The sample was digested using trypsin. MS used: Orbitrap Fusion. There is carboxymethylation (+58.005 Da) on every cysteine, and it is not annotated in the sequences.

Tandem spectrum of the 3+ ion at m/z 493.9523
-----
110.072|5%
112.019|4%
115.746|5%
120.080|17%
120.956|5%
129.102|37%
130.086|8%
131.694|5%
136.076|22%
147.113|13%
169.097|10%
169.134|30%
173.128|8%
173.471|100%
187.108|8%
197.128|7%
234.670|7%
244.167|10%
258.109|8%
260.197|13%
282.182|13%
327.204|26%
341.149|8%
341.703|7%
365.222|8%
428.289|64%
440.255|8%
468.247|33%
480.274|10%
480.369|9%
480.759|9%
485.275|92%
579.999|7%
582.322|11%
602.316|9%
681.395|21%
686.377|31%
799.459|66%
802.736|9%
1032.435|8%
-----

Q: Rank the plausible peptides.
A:
* KVEQPVIEEPALK (99%)

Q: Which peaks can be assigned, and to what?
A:
485.275,b4
799.459,y7
428.289,y4
129.102,y1-H2O
468.247,b4-NH3
686.377,y6
169.134,int PV-CO
681.395,b6
147.113,y1
260.197,y2
282.182,int PAL
582.322,b5
169.097,int PA
602.316,b11-NH3++
130.086,y1-NH3
258.109,int EQ
197.128,int PV

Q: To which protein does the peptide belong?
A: Lysine-rich nucleolar protein 1 (KNOP1, Q1ED39), residues 275 to 287.